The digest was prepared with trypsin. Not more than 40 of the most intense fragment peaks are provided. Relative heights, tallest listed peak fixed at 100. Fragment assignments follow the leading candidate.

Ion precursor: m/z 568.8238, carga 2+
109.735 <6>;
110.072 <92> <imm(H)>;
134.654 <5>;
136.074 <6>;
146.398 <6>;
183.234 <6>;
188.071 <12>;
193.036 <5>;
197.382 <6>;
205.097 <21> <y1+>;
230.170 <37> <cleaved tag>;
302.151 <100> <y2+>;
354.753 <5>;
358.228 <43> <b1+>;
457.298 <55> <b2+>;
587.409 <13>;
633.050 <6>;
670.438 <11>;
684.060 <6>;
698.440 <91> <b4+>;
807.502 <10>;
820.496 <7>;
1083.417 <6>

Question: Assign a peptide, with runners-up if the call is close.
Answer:
1. [+229.1629]-QVLQHPW [98%]

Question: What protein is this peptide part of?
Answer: MAP kinase-interacting serine/threonine-protein kinase 2 (MKNK2, Q9HBH9), residues 361 to 367 (not unique: other genes encoding it, 3).

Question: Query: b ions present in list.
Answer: b1, b2 and b4.

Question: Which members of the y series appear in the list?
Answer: y1 and y2.